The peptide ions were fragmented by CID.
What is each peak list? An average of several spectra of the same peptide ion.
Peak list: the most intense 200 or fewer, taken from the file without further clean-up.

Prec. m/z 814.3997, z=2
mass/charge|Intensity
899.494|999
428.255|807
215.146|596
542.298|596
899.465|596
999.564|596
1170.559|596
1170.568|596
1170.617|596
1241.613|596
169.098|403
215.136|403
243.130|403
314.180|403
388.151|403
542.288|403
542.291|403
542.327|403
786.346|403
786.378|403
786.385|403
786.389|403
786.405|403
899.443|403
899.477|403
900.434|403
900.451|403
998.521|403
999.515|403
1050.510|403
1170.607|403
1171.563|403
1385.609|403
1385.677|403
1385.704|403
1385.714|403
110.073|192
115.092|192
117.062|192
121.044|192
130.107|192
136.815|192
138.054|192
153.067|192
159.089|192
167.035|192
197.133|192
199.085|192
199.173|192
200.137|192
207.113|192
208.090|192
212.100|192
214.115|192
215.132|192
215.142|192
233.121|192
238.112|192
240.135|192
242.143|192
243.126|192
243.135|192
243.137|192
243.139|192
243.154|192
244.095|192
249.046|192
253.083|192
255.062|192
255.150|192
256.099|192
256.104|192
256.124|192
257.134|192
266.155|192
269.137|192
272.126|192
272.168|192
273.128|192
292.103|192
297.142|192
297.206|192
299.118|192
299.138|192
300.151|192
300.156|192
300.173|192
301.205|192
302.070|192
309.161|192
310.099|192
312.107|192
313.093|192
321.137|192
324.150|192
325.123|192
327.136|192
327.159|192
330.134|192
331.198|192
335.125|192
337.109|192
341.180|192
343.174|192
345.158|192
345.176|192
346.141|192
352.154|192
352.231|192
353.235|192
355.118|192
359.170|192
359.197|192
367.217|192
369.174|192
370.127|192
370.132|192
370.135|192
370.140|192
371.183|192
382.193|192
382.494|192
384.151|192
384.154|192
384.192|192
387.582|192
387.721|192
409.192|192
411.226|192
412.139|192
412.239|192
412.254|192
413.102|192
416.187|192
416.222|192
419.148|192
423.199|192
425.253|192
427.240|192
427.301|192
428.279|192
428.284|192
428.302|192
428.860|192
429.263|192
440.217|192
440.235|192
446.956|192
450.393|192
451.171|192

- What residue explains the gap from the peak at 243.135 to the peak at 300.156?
  A gap of 57.021 fits glycine (G), residue mass 57.021.

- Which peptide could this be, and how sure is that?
  IEGSAGDVLEDNPVGR
Assignment confidence: firm, 99%
Next best: none close

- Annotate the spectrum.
  331.198 y3 +VGR, 428.255 y4 +P, 542.298 y5 +N, 786.378 y7 +ED, 899.465 y8 +L, 998.521 y9 +V, 1170.568 y11 +GD, 1241.613 y12 +A, 1385.677 y14 +GS, 243.135 b2 +IE, 300.156 b3 +G, 314.180 y3-NH3, 411.226 y4-NH3, 369.174 b4-H2O, 440.217 b5-H2O, 215.142 a2, 272.168 a3, 999.515 y9 13C, 1171.563 y11 13C

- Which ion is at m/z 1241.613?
  m/z 1241.613 = y12; the last 12 residues (AGDVLEDNPVGR), charge 1+.

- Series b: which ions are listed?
  b2 and b3.

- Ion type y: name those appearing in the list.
  y3, y4, y5, y7, y8, y9, y11, y12 and y14.